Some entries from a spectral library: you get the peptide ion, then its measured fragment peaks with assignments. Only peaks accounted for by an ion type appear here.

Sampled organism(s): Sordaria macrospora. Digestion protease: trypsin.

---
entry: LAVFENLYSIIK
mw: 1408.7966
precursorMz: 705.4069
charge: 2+
mz: [120.081, 129.102, 130.086, 136.075, 147.113, 157.133, 185.128, 199.180, 201.124, 219.149, 227.176, 228.133, 247.143, 249.123, 260.196, 277.119, 284.196, 318.182, 373.281, 376.185, 460.312, 623.372, 736.470, 850.501, 962.520, 979.538, 1126.603]
intensity: [36, 6, 4, 10, 14, 35, 100, 14, 3, 22, 4, 5, 10, 5, 13, 11, 18, 3, 3, 4, 20, 15, 5, 22, 3, 21, 14]
ann: ["imm F", "y1-H2O", "y1-NH3", "imm Y", "y1", "a2", "b2", "int II-CO", "int SI", "int VF-CO", "int II", "int NL", "int VF", "int FE-CO", "y2", "int FE", "b3", "int AVF", "y3", "int VFE", "y4", "y5", "y6", "y7", "y8-NH3", "y8", "y9"]
Reliability: 99%

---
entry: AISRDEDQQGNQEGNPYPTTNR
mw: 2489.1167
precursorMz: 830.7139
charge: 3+
mz: [175.120, 233.128, 261.123, 289.161, 390.209, 429.172, 491.257, 543.292, 571.289, 588.310, 671.798, 672.323, 751.373, 787.359, 848.425, 915.413, 962.469, 1002.455, 1019.492, 1043.474, 1100.493, 1131.501, 1148.538, 1214.536, 1276.583, 1325.571, 1342.579, 1454.613, 1471.621, 1528.639, 1625.683, 1642.693]
intensity: [3, 15, 6, 3, 4, 3, 4, 4, 5, 88, 4, 11, 15, 25, 100, 22, 9, 3, 36, 26, 11, 3, 15, 17, 4, 4, 6, 6, 6, 4, 4, 17]
ann: ["y1", "int PY-CO", "int PY", "y2", "y3", "int DQQG", "y4", "b5", "y5-NH3", "y5", "b12++", "b6", "y6", "b7", "y7", "b8", "y8", "y9-NH3", "y9", "b9", "b10", "y10-NH3", "y10", "b11", "y11", "b12-NH3", "b12", "b13-NH3", "b13", "b14", "b15-NH3", "b15"]
Reliability: 99%

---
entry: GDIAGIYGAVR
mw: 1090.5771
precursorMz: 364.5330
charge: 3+
mz: [86.097, 101.071, 129.066, 136.076, 143.118, 145.060, 157.133, 158.093, 171.113, 173.055, 175.119, 185.128, 242.149, 257.161, 274.186, 286.137, 292.130, 345.223, 357.176, 385.219, 386.203, 396.185, 402.245, 414.196, 565.309, 735.413, 806.452]
intensity: [78, 6, 3, 100, 9, 6, 5, 4, 3, 7, 18, 8, 9, 6, 13, 6, 4, 13, 4, 4, 10, 5, 94, 12, 45, 11, 7]
ann: ["imm L/I", "int AG-CO", "int AG", "imm Y", "int GI-CO", "a2", "int IA-CO", "y1-NH3", "int GI", "b2", "y1", "int IA", "int IAG", "y2-NH3", "y2", "b3", "int YGA", "y3", "b4", "y4-NH3", "a5", "b5-H2O", "y4", "b5", "y5", "y7", "y8"]
Reliability: 99%

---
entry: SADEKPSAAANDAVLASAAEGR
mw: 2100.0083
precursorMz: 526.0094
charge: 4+
mz: [157.134, 159.076, 175.119, 185.128, 230.077, 232.140, 274.103, 301.115, 361.184, 372.151, 403.144, 432.220, 503.257, 590.289, 643.314, 661.326, 756.397, 774.409, 786.367, 857.400, 873.472, 928.440, 1042.484, 1140.488, 1157.500, 1228.561]
intensity: [6, 26, 7, 6, 10, 24, 7, 18, 15, 8, 8, 43, 35, 100, 12, 92, 9, 48, 17, 23, 5, 20, 8, 12, 70, 23]
ann: ["int LA-CO", "b2", "y1", "int LA", "int ND", "y2", "b3", "int AND", "y3", "int AAND", "b4", "y4", "y5", "y6", "y7-H2O", "y7", "y8-H2O", "y8", "b8", "b9", "y9", "b10", "b11", "b12-NH3", "b12", "b13"]
Reliability: 99%

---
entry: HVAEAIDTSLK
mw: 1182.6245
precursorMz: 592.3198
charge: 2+
mz: [84.081, 86.097, 110.072, 129.102, 130.086, 147.113, 209.139, 237.134, 260.195, 290.161, 308.171, 347.228, 437.215, 448.277, 508.251, 563.305, 621.334, 676.383, 736.365, 747.424, 876.464, 906.430, 924.430, 929.483, 947.505, 1046.568]
intensity: [8, 15, 63, 15, 9, 16, 100, 72, 8, 11, 4, 7, 5, 24, 7, 9, 8, 5, 11, 10, 8, 9, 6, 4, 98, 25]
ann: ["imm K-NH3", "imm L/I", "imm H", "y1-H2O", "y1-NH3", "y1", "a2", "b2", "y2", "b3-H2O", "b3", "y3", "b4", "y4", "b5", "y5", "b6", "y6", "b7", "y7", "y8", "b9-H2O", "b9", "y9-H2O", "y9", "y10"]
Reliability: 99%